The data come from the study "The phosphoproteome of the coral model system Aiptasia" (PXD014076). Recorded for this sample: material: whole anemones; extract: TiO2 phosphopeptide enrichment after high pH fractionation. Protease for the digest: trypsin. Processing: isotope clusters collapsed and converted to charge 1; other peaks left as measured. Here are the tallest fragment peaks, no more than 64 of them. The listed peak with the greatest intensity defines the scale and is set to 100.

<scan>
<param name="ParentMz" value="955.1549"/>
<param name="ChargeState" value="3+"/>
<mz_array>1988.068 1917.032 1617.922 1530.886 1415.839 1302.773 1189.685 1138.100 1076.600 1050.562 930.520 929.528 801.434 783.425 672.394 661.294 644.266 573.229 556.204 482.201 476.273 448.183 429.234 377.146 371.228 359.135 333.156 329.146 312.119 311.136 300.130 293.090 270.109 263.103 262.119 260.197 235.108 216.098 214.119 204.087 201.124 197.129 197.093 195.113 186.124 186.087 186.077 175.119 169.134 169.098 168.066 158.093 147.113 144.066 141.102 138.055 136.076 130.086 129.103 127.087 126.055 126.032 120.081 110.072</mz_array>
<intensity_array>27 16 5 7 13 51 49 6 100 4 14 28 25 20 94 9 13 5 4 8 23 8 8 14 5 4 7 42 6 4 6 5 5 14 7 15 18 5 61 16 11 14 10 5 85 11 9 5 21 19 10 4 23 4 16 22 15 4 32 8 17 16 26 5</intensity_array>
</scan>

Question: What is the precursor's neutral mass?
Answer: 2862.443 Da, i.e. (m/z − 1.00728) × 3.

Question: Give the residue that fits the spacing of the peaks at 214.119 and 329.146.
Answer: Delta = 115.027; match: aspartate (D) (residue mass 115.027).

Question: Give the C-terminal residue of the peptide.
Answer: Lysine, symbol K.

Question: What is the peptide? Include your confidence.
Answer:
  NVDFNASQAGGNASDILIFKEPVSELK: confident, 99%

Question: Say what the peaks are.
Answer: [(147.113, "y1"), (260.197, "y2"), (476.273, "y4"), (672.394, "y6"), (801.434, "y7"), (929.528, "y8"), (1076.600, "y9"), (1189.685, "y10"), (1302.773, "y11"), (1415.839, "y12"), (1530.886, "y13"), (1617.922, "y14"), (930.520, "y17^2+"), (1917.032, "y18"), (1988.068, "y19"), (214.119, "b2"), (329.146, "b3"), (661.294, "b6"), (129.103, "y1-H2O"), (130.086, "y1-NH3"), (371.228, "y3-H2O"), (783.425, "y7-H2O"), (197.093, "b2-NH3"), (311.136, "b3-H2O"), (312.119, "b3-NH3"), (573.229, "b5-NH3"), (644.266, "b6-NH3"), (186.124, "a2"), (158.093, "internal NA-CO"), (169.134, "internal PV-CO"), (186.087, "internal NA"), (197.129, "internal PV"), (216.098, "internal SQ"), (235.108, "internal DF-CO"), (262.119, "internal FN"), (263.103, "internal DF"), (300.130, "internal AGGN"), (333.156, "internal FNA"), (377.146, "internal DFN"), (429.234, "internal SDIL"), (448.183, "internal DFNA"), (120.081, "imm(F)")]

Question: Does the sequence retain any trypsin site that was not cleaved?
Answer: Missed cleavage count: 1; located after K20.

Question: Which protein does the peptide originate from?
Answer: Beta/gamma crystallin 'Greek key' domain-containing protein (A0A913X303), residues 45 to 71.